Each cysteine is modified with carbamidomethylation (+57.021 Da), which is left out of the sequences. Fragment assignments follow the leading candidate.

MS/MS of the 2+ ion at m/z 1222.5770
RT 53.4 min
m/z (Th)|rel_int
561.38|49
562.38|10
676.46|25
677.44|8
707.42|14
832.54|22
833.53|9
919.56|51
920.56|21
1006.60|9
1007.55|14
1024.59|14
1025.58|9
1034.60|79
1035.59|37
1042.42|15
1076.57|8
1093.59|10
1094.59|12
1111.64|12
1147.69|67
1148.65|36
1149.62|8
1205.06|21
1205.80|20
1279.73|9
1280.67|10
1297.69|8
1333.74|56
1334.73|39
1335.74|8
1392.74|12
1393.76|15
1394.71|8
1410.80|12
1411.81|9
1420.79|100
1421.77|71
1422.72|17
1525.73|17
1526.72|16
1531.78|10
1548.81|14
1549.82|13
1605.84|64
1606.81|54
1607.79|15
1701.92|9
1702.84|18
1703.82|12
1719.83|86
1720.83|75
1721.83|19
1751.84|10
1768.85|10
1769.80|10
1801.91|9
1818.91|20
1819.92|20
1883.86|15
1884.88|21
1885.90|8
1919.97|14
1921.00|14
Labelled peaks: 561.38 (y5), 676.46 (y6), 832.54 (y8), 919.56 (y9), 1034.60 (y10), 1147.69 (y11), 1333.74 (y12), 1420.79 (y13), 1548.81 (y14), 1605.84 (y15), 1719.83 (y16), 1818.91 (y17), 1919.97 (y18), 1024.59 (b9), 1111.64 (b10), 1297.69 (b11), 1410.80 (b12), 1525.73 (b13), 1768.85 (b16), 1883.86 (b17), 1531.78 (y14-NH3), 1701.92 (y16-H2O), 1702.84 (y16-NH3), 1801.91 (y17-NH3), 707.42 (b6-H2O), 1006.60 (b9-H2O), 1007.55 (b9-NH3), 1093.59 (b10-H2O), 1094.59 (b10-NH3), 1279.73 (b11-H2O), 1280.67 (b11-NH3), 1392.74 (b12-H2O), 1393.76 (b12-NH3), 1751.84 (b16-NH3), 562.38 (y5 M+1), 677.44 (y6 M+1), 833.53 (y8 M+1), 920.56 (y9 M+1), 1025.58 (b9 M+1), 1035.59 (y10 M+1), 1148.65 (y11 M+1), 1334.73 (y12 M+1), 1394.71 (b12-NH3 M+1), 1411.81 (b12 M+1), 1421.77 (y13 M+1), 1526.72 (b13 M+1), 1549.82 (y14 M+1), 1606.81 (y15 M+1), 1703.82 (y16-NH3 M+1), 1720.83 (y16 M+1), 1769.80 (b16 M+1), 1819.92 (y17 M+1), 1884.88 (b17 M+1), 1921.00 (y18 M+1)
Candidates:
  FVDYTVNGQSWLDSGVDGPYPK	almost certain
Elemental formula: C112H158N26O36; Mass error: +2.6 ppm; Bonds covered: 13 of 21; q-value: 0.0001; Protein's organism: Chlamydomonas reinhardtii; Measured neutral mass: 2443.139 Da

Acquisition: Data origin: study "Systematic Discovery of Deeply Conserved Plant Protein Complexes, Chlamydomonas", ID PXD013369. The origin of the sample is Chlamydomonas reinhardtii. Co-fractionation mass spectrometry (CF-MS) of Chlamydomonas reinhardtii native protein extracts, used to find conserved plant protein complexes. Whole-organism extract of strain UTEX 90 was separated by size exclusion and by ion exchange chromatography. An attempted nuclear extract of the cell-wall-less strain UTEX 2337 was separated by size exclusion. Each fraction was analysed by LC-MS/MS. Experimental condition: run type: fraction series; material: whole cells; fraction: 50. The digestion used trypsin. Fragmentation was carried out by CID. Low-resolution MS/MS; allow 0.5 m/z on fragment masses.